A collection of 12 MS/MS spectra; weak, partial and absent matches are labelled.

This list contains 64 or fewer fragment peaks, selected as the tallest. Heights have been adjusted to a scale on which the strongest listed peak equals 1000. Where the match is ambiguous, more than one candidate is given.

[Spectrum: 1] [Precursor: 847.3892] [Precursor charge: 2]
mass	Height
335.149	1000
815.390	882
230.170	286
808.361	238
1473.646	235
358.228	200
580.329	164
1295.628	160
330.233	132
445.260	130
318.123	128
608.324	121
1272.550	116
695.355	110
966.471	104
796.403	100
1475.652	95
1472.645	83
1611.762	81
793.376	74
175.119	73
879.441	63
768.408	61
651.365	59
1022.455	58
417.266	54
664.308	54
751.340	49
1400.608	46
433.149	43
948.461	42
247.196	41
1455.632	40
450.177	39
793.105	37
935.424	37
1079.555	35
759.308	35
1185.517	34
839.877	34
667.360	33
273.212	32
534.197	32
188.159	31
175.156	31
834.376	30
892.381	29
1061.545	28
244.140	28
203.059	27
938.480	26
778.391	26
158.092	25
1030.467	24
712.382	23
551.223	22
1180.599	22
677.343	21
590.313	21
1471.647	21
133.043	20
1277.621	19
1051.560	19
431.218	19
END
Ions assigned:
| m/z | ion |
|---|---|
| 335.149 | y2 |
| 815.390 | p-64^2 |
| 230.170 | intact tag |
| 358.228 | b1 |
| 580.329 | a3 |
| 1295.628 | b10-64 |
| 330.233 | a1 |
| 445.260 | b2 |
| 318.123 | y2-17 |
| 608.324 | b3 |
| 1272.550 | y11-64 |
| 695.355 | b4 |
| 966.471 | b7-64 |
| 796.403 | b5 |
| 175.119 | y1 |
| 879.441 | b6-64 |
| 768.408 | a5 |
| 1022.455 | y9-64 |
| 417.266 | a2 |
| 664.308 | y5 |
| 751.340 | y6 |
| 433.149 | y3-17 |
| 450.177 | y3 |
| 935.424 | y8-64 |
| 1079.555 | b8-64 |
| 1185.517 | y10-64 |
| 667.360 | a4 |
| 534.197 | y4-17 |
| 834.376 | y7-64 |
| 778.391 | b5-18 |
| 158.092 | y1-17 |
| 1030.467 | b7 |
| 551.223 | y4 |
| 1180.599 | b9-64 |
| 677.343 | b4-18 |
| 590.313 | b3-18 |
| 133.043 | Imm-C(cam) |
Best match: [TMT6plex]-QSYSTM[Oxidation]SITDC[Carbamidomethyl]R
Estimated probability: 99%
Modified residues: a TMT 6/10/11-plex tag on the N-terminus, oxidation on M6 and carbamidomethylation on C11
Calculated monoisotopic mass: 1692.7650 Da
Precursor mass error: -0.7 ppm
Matched intensity: 75%
Protein: Ribonuclease pancreatic (RNASE1, P61823)

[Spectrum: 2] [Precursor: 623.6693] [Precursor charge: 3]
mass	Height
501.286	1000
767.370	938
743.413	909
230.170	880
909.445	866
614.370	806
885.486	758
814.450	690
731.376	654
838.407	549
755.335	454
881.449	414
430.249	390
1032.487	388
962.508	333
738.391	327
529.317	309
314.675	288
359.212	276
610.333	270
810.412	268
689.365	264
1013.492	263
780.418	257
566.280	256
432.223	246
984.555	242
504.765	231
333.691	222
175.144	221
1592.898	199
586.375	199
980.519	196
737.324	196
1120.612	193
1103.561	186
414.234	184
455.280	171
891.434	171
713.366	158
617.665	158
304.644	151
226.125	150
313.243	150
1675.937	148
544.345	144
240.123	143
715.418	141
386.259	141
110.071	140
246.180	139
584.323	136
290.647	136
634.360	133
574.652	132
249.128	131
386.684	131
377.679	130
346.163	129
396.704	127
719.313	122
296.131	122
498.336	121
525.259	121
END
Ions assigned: no ion series assigned
Best match: unknown

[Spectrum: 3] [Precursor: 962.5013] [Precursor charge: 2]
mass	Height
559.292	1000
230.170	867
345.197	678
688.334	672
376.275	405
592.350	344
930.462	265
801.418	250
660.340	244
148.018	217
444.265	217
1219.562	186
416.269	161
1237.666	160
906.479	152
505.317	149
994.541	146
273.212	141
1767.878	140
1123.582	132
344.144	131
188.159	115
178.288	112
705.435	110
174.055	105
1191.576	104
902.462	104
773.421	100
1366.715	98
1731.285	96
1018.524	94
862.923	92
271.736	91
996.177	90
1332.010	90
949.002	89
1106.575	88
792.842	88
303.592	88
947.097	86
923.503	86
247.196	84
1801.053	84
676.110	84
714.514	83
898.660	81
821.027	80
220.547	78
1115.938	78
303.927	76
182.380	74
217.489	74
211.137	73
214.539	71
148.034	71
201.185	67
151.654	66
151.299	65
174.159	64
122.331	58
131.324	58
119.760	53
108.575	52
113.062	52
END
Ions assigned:
| m/z | ion |
|---|---|
| 559.292 | b3 |
| 230.170 | intact tag |
| 345.197 | b1 |
| 688.334 | b4 |
| 376.275 | y1 |
| 592.350 | y3 |
| 930.462 | b6 |
| 801.418 | b5 |
| 660.340 | a4 |
| 444.265 | b2 |
| 1219.562 | b8 |
| 416.269 | a2 |
| 906.479 | y5-17 |
| 505.317 | y2 |
| 994.541 | y6 |
| 1123.582 | y7 |
| 344.144 | internal-VDE |
| 705.435 | y4 |
| 1191.576 | a8 |
| 902.462 | a6 |
| 773.421 | a5 |
| 923.503 | y5 |
Best match: [TMT6plex]-DVDEIEAW[Dioxidation]ISEK[TMT6plex]
Estimated probability: 90%
Modified residues: a TMT 6/10/11-plex tag on the N-terminus, dioxidation on W8 and a TMT 6/10/11-plex tag on K12
Calculated monoisotopic mass: 1922.9879 Da
Precursor mass error: +0.1 ppm
Matched intensity: 64%
Protein: Spectrin alpha chain, non-erythrocytic 1 (Sptan1, P16546)

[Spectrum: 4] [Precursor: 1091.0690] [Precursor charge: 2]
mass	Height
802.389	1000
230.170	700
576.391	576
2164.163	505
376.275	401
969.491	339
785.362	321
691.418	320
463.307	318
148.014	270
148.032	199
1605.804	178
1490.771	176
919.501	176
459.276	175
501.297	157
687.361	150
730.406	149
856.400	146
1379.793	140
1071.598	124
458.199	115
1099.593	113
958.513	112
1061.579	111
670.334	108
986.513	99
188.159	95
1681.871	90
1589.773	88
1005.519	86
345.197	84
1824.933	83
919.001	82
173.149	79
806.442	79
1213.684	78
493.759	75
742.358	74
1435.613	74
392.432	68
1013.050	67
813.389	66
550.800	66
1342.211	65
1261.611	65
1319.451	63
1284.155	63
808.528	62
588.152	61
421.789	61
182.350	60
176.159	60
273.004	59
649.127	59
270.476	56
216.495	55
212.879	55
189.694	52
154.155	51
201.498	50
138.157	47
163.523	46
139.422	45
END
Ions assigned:
| m/z | ion |
|---|---|
| 230.170 | intact tag |
| 576.391 | y3 |
| 376.275 | y1 |
| 691.418 | y4 |
| 463.307 | y2 |
| 1379.793 | y10 |
| 345.197 | b1 |
| 806.442 | y5 |
Best match: [TMT6plex]-DN[Deamidated]GM[Oxidation]HALIIYDDLSK[TMT6plex] with an M+1 precursor
Estimated probability: 85%
Could also be: [TMT6plex]-DNGM[Oxidation]HALIIYDDLSK[TMT6plex] with an M+2 precursor, 5%
Modified residues: a TMT 6/10/11-plex tag on the N-terminus, deamidation on N2, oxidation on M4 and a TMT 6/10/11-plex tag on K15
Calculated monoisotopic mass: 2179.1237 Da
Matched intensity: 27%
Protein: ATP synthase subunit alpha (Q3U452)

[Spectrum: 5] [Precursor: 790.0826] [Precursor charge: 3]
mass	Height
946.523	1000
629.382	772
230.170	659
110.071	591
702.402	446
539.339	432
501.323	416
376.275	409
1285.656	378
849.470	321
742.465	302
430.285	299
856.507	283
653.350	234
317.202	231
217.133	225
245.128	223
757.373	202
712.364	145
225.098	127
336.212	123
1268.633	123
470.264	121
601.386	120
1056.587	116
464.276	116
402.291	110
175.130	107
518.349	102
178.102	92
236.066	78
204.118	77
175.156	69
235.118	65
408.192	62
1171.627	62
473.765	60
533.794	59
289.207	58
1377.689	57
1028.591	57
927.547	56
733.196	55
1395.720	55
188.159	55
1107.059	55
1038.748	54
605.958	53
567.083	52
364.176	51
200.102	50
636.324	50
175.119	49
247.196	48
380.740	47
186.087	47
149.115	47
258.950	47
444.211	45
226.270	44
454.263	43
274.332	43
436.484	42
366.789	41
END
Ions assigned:
| m/z | ion |
|---|---|
| 946.523 | y5 |
| 629.382 | b4 |
| 230.170 | intact tag |
| 110.071 | Imm-H |
| 702.402 | y3 |
| 539.339 | y2 |
| 501.323 | b3 |
| 376.275 | y1 |
| 1285.656 | b10 |
| 849.470 | y4 |
| 742.465 | b5 |
| 430.285 | b2 |
| 856.507 | b6 |
| 317.202 | b1 |
| 217.133 | internal-PF-28 |
| 245.128 | internal-PF |
| 1268.633 | b10-17 |
| 601.386 | a4 |
| 1056.587 | b8 |
| 402.291 | a2 |
| 235.118 | internal-HP |
| 408.192 | internal-PFY |
| 473.765 | y5^2 |
| 289.207 | a1 |
| 1028.591 | a8 |
| 927.547 | b7 |
| 200.102 | internal-AQ |
| 186.087 | internal-NA |
Best match: [TMT6plex]-SIAQLNAENDHPFYYK[TMT6plex]
Estimated probability: 99%
Modified residues: a TMT 6/10/11-plex tag on the N-terminus and a TMT 6/10/11-plex tag on K16
Calculated monoisotopic mass: 2367.2265 Da
Precursor mass error: -0.2 ppm
Matched intensity: 74%
Protein: Kininogen-1 (Kng1, O08677)

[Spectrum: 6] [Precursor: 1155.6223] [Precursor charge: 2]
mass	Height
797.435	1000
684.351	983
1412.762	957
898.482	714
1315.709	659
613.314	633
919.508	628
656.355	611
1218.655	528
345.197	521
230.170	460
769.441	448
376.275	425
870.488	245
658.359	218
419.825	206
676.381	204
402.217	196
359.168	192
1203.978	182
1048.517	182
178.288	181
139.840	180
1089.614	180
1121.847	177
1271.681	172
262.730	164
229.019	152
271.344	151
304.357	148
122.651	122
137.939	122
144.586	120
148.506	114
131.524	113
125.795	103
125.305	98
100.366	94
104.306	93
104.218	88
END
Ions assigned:
| m/z | ion |
|---|---|
| 797.435 | b6 |
| 684.351 | b5 |
| 1412.762 | y10 |
| 898.482 | b7 |
| 1315.709 | y9 |
| 613.314 | b4 |
| 919.508 | y5 |
| 656.355 | a5 |
| 1218.655 | y8 |
| 345.197 | b1 |
| 230.170 | intact tag |
| 769.441 | a6 |
| 376.275 | y1 |
| 870.488 | a7 |
| 658.359 | y9^2 |
| 676.381 | y3-17 |
| 402.217 | b2 |
Best match: [TMT6plex]-DGPNALTPPPTTPEW[Dioxidation]VK[TMT6plex]
Estimated probability: 85%
Could also be: something else, 15%
Modified residues: a TMT 6/10/11-plex tag on the N-terminus, dioxidation on W15 and a TMT 6/10/11-plex tag on K17
Calculated monoisotopic mass: 2309.2309 Da
Precursor mass error: -0.4 ppm
Matched intensity: 74%

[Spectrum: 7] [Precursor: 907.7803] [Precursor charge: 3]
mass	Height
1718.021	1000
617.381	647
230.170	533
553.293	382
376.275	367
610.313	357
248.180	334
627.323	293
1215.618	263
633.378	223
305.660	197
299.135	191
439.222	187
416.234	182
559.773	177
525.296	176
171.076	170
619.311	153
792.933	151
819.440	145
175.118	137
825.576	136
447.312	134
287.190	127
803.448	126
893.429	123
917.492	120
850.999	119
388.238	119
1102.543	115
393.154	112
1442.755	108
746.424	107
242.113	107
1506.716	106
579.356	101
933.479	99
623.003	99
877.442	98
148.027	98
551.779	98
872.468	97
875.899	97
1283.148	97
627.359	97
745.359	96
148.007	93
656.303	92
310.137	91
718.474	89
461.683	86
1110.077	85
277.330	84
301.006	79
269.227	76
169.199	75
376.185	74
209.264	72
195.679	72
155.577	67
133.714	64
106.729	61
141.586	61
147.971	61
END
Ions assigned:
| m/z | ion |
|---|---|
| 617.381 | y4 |
| 230.170 | intact tag |
| 553.293 | b3 |
| 376.275 | y1 |
| 610.313 | b4 |
| 1215.618 | y10 |
| 305.660 | b4^2 |
| 299.135 | internal-P[Oxidation]GQ |
| 439.222 | b7^2 |
| 416.234 | b2 |
| 559.773 | b10^2 |
| 525.296 | a3 |
| 447.312 | y2 |
| 287.190 | b1 |
| 803.448 | y6 |
| 917.492 | y7 |
| 388.238 | a2 |
| 746.424 | y5 |
| 242.113 | internal-GP[Oxidation]A |
| 1506.716 | b14 |
| 877.442 | b7 |
Best match: [TMT6plex]-GEHGPP[Oxidation]GP[Oxidation]AGFP[Oxidation]GAP[Oxidation]GQNGEP[Oxidation]GAK[TMT6plex]
Estimated probability: 60%
Could also be: [TMT6plex]-GEHGP[Oxidation]P[Oxidation]GPAGFP[Oxidation]GAP[Oxidation]GQNGEP[Oxidation]GAK[TMT6plex], 10%; something else, 30%

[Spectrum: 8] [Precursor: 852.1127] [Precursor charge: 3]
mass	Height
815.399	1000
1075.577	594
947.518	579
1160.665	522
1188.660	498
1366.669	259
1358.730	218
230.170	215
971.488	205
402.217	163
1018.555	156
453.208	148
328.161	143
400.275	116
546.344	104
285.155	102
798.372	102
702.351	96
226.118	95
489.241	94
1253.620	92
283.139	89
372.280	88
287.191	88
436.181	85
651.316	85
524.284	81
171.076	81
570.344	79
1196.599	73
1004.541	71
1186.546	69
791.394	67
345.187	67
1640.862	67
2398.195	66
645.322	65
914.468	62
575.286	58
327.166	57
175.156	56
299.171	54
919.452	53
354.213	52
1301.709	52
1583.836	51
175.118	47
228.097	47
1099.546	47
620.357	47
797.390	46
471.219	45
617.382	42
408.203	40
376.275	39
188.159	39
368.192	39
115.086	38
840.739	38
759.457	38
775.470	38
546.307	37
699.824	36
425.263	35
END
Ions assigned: no ion series assigned
Best match: unknown

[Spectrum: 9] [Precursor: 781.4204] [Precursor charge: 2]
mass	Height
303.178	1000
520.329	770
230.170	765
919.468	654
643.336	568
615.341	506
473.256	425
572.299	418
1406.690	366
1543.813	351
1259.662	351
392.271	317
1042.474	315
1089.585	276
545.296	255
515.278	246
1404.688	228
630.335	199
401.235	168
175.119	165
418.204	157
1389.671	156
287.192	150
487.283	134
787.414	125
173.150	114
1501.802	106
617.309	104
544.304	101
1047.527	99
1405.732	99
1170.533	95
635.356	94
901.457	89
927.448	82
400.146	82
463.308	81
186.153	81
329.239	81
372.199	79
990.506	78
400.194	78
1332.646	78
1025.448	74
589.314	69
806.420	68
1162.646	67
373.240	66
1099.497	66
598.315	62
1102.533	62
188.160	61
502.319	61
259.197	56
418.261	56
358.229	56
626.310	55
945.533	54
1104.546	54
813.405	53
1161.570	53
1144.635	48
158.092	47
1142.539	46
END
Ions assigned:
| m/z | ion |
|---|---|
| 303.178 | y3 |
| 230.170 | intact tag |
| 473.256 | b3 |
| 1259.662 | b9 |
| 1089.585 | y9 |
| 545.296 | y9^2 |
| 630.335 | b9^2 |
| 175.119 | y1 |
| 418.204 | y4 |
| 287.192 | b1 |
| 617.309 | b5 |
| 400.194 | y4-18 |
| 589.314 | a5 |
| 259.197 | a1 |
| 358.229 | b2 |
| 945.533 | y7 |
| 1144.635 | b8 |
| 158.092 | y1-17 |
Best match: [TMT6plex]-GADGSP[Oxidation]GK[TMT6plex]DGAR
Estimated probability: 75%
Could also be: something else, 25%

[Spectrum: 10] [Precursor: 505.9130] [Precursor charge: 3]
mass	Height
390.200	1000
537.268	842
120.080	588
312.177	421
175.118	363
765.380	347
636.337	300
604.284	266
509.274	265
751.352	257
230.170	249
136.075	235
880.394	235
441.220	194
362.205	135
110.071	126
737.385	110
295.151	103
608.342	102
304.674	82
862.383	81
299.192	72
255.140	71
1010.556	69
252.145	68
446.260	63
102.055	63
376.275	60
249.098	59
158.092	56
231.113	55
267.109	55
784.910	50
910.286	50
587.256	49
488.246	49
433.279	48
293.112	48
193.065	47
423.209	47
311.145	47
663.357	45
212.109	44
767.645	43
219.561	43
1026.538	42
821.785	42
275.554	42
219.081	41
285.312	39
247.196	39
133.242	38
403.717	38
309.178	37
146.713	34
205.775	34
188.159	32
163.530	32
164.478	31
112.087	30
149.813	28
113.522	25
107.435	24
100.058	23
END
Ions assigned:
| m/z | ion |
|---|---|
| 390.200 | b1 |
| 537.268 | b2 |
| 120.080 | Imm-F |
| 312.177 | y2 |
| 175.118 | y1 |
| 765.380 | b4 |
| 636.337 | b3 |
| 604.284 | y4 |
| 509.274 | a2 |
| 751.352 | y5 |
| 230.170 | intact tag |
| 136.075 | Imm-Y |
| 880.394 | y6 |
| 441.220 | y3 |
| 362.205 | a1 |
| 110.071 | Imm-H |
| 737.385 | a4 |
| 295.151 | y2-17 |
| 608.342 | a3 |
| 862.383 | y6-18 |
| 102.055 | Imm-E |
| 249.098 | internal-EH-18 |
| 158.092 | y1-17 |
| 267.109 | internal-EH |
| 587.256 | y4-17 |
| 293.112 | internal-YE |
| 423.209 | y3-18 |
| 212.109 | y3-18^2 |
| 112.087 | Imm-R-17 |
Best match: [TMT6plex]-C[Carbamidomethyl]FVEFYEHR
Estimated probability: 99%
Modified residues: a TMT 6/10/11-plex tag on the N-terminus and carbamidomethylation on C1
Calculated monoisotopic mass: 1514.7179 Da
Precursor mass error: -0.5 ppm
Matched intensity: 81%
Protein: Nucleolysin TIAR (Tial1, P70318)

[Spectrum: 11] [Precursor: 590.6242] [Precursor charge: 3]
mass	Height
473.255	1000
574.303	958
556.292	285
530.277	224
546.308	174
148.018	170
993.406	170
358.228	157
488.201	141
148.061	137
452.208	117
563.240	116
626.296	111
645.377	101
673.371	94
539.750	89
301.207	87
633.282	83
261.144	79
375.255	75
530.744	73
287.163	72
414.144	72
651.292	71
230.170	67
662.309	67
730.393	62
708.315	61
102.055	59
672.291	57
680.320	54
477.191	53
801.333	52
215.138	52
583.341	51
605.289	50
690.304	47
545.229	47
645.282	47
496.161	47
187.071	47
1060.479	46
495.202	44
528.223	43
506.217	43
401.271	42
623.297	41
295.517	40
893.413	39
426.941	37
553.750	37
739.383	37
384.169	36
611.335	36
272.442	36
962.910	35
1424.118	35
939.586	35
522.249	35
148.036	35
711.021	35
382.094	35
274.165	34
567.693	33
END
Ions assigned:
| m/z | ion |
|---|---|
| 473.255 | b3 |
| 574.303 | b4 |
| 556.292 | b4-18 |
| 546.308 | a4 |
| 358.228 | b2 |
| 148.061 | y1 |
| 626.296 | y5 |
| 645.377 | a5 |
| 673.371 | b5 |
| 301.207 | b1 |
| 261.144 | y2 |
| 414.144 | y3 |
| 230.170 | intact tag |
| 730.393 | b6 |
| 102.055 | Imm-E |
| 187.071 | internal-GE |
| 495.202 | y4-18 |
| 893.413 | y8-18 |
| 739.383 | y6 |
Best match: [TMT6plex]-AGDTVGEGDLLVELE with an aluminium ion in place of three protons (+23.958 Da) (unlocalised)
Estimated probability: 90%
Protein: Propionyl-CoA carboxylase alpha chain, mitochondrial (Pcca, Q91ZA3)

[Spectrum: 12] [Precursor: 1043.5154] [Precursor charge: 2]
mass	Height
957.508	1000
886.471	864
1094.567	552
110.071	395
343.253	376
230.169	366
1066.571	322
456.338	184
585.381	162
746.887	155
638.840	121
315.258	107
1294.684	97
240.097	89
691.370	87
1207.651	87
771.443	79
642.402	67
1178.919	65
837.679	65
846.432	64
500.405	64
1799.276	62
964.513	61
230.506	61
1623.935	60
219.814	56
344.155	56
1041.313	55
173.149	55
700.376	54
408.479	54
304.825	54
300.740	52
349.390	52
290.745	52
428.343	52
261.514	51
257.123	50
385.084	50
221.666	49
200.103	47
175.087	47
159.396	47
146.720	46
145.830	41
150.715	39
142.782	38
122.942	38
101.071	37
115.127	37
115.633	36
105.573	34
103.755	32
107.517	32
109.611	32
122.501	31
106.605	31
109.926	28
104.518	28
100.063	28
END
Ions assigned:
| m/z | ion |
|---|---|
| 957.508 | b7 |
| 886.471 | b6 |
| 1094.567 | b8 |
| 110.071 | Imm-H |
| 343.253 | b1 |
| 230.169 | intact tag |
| 1066.571 | a8 |
| 456.338 | b2 |
| 585.381 | b3 |
| 638.840 | b10-18^2 |
| 315.258 | a1 |
| 1294.684 | b10 |
| 1207.651 | b9 |
| 771.443 | b5 |
| 642.402 | b4 |
| 846.432 | b14-17^2 |
| 344.155 | internal-SQQ |
| 428.343 | a2 |
| 257.123 | internal-QQ |
| 200.103 | internal-QA |
| 101.071 | Imm-Q |
Best match: [TMT6plex]-LLEGEDAHLSSQQASGQS
Estimated probability: 99%
Modified residues: a TMT 6/10/11-plex tag on the N-terminus
Calculated monoisotopic mass: 2085.0177 Da
Precursor mass error: -0.7 ppm
Matched intensity: 71%
Protein: Keratin, type I cytoskeletal 16 (KRT16, P08779)

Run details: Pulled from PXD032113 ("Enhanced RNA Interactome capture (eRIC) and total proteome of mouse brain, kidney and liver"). Species sampled: Mus musculus. Organ cryosections UV-crosslinked (254 nm) or not, lysed, poly(A) RNPs captured on LNA2.T beads and RNase-eluted; SP3 digestion, TMT10plex labelling, high-pH fractionation; nano-LC C18 on Orbitrap Fusion Lumos, positive DDA. Proteolytic enzyme: trypsin. Instrument = Orbitrap Fusion Lumos.